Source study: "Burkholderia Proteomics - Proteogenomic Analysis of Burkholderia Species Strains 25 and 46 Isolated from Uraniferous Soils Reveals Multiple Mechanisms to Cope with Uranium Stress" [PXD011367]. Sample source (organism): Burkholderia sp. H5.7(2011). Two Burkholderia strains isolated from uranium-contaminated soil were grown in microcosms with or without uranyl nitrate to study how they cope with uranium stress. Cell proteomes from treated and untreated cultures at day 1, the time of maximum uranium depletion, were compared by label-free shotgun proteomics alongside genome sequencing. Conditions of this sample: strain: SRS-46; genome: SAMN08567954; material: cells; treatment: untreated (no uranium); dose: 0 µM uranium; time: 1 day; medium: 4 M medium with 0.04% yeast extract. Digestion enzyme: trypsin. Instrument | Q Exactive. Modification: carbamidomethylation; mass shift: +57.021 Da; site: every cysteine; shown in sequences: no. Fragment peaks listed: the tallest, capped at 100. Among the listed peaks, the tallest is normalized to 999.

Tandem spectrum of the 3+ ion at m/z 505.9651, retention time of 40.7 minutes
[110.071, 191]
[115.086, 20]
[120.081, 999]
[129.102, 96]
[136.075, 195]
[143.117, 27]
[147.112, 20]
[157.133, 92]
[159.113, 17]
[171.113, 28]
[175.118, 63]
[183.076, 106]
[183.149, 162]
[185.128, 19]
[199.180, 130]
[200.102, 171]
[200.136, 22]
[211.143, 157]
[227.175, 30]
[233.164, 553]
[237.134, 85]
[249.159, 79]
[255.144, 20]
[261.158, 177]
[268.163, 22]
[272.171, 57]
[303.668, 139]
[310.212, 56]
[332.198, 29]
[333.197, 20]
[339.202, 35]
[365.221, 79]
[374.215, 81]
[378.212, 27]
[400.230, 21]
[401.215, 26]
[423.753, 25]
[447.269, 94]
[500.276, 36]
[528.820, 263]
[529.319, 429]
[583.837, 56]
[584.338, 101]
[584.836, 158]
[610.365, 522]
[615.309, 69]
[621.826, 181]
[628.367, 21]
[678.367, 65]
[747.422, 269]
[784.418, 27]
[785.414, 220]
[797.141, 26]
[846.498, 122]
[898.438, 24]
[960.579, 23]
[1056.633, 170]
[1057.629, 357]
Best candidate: FLAQPIVHPLQPR
Estimated probability: 0.99
Other possibilities: nothing close
Mods: none
Molecular formula: C72H114N20O16
Calculated monoisotopic mass: 1514.8722 Da
Precursor mass error: +0.9 ppm
Intensity explained: 62%
Bond coverage: 9 of 12
Order not shown by the fragments: F1-L2, P5-I6, P9-L10
Labelled peaks: [(175.12, "y1 +R"), (272.17, "y2 +P"), (400.23, "y3 +Q"), (610.37, "y5 +PL"), (747.42, "y6 +H"), (374.22, "y6^2+"), (846.50, "y7 +V"), (423.75, "y7^2+"), (1056.63, "y9 +PI"), (528.82, "y9^2+"), (628.37, "y11^2+ +AQ"), (261.16, "b2 +FL"), (332.20, "b3 +A"), (255.14, "y2-17"), (584.34, "y10-17^2+"), (233.16, "a2"), (157.13, "int. LA-28"), (183.15, "int. PI-28"), (185.13, "int. LA"), (200.10, "int. AQ"), (211.14, "int. PI"), (237.13, "int. VH"), (310.21, "int. PIV"), (339.20, "int. QPI"), (447.27, "int. PIVH"), (110.07, "immonium H"), (120.08, "immonium F")]